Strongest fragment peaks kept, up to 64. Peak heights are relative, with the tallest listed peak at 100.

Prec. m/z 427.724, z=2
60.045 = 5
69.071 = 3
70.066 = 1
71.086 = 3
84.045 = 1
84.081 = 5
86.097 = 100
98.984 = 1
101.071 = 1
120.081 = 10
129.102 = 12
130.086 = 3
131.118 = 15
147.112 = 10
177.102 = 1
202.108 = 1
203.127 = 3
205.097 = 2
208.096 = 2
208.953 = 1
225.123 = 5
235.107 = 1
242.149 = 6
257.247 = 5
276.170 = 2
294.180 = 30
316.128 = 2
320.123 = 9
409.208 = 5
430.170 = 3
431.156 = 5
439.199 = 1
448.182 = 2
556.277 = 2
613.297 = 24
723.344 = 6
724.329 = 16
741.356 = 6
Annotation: 147.112 = y1 +K | 294.180 = y2 +F | 409.208 = y3 +D | 556.277 = y4 +F | 613.297 = y5 +G | 741.356 = y6 +Q | 242.149 = b2 +IQ | 129.102 = y1-H2O | 130.086 = y1-NH3 | 276.170 = y2-H2O | 723.344 = y6-H2O | 724.329 = y6-NH3 | 225.123 = b2-NH3 | 177.102 = GF-CO internal | 205.097 = GF internal | 320.123 = GFD internal | 448.182 = QGFD internal | 84.045 = imm(Q-NH3) | 84.081 = imm(K-NH3) | 86.097 = imm(L/I) | 101.071 = imm(Q) | 120.081 = imm(F)
Call: IQGFDFK (99%)
PTMs: none | Calculated mass: 853.4334 Da | Share of listed intensity explained: 83% | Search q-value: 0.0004 | Measured neutral mass: 853.433 Da

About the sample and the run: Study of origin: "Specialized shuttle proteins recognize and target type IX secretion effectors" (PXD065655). Organism(s): Flavobacterium johnsoniae. Experimental condition: strain: CJ1827 (streptomycin-resistant derivative of ATCC 17061); material: cell lysate; medium: Casitone Yeast Extract (CYE); extract: anti-GFP co-immunoprecipitation after DSSO cross-linking. The protease used was trypsin. Acquired on Q Exactive Plus. Peaks come from MaxQuant's processed lists, in which most multiply charged fragments are given as 1+.